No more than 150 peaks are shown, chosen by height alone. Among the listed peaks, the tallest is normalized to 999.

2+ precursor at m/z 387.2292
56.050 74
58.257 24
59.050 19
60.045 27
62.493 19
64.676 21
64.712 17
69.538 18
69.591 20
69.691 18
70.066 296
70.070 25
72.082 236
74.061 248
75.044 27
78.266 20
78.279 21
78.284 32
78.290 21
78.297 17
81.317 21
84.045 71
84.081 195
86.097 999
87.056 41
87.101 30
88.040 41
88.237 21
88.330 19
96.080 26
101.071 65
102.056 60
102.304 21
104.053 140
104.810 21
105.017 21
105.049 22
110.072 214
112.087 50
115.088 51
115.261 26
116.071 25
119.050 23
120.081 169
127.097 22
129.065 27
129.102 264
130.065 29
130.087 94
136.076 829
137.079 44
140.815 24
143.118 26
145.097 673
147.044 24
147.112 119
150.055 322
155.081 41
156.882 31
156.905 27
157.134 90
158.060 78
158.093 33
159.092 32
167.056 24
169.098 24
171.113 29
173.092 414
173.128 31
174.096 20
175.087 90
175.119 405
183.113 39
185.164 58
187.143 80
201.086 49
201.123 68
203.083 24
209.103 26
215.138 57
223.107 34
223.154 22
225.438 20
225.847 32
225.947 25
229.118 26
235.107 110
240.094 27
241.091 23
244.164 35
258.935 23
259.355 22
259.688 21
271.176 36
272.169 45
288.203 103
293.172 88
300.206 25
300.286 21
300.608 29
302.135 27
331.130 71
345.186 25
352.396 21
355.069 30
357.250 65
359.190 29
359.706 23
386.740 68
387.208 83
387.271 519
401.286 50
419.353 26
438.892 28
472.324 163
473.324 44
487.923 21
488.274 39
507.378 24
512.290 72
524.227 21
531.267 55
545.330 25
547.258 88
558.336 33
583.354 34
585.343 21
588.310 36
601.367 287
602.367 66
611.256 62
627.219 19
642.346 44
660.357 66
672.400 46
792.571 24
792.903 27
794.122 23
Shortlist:
1. TAEAIIR | 0.98
Precursor error: -0.6 ppm; Matched intensity: 35%; Bonds covered: 6 of 6; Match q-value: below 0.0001; Observed mass: 772.444 Da; Residues the ladder does not order: none
Fragment matches:
175.12  y1
288.20  y2
401.29  y3
472.32  y4
601.37  y5
672.40  y6
173.09  b2
302.14  b3
158.09  y1-NH3
271.18  y2-NH3
583.35  y5-H2O
155.08  b2-H2O
74.06  a1
145.10  a2
84.05  imm. E-H2O
86.10  imm. L/I
102.06  imm. E
112.09  imm. R-NH3
87.10  imm. L/I M+1
174.10  b2 M+1
473.32  y4 M+1
602.37  y5 M+1

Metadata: Source organism: Homo sapiens. Experimental condition: strain: HEK293; material: cell lysate; extract: GFP-Trap affinity pull-down. Proteins were digested with trypsin. Spectra were recorded on Q Exactive HF-X using HCD fragmentation.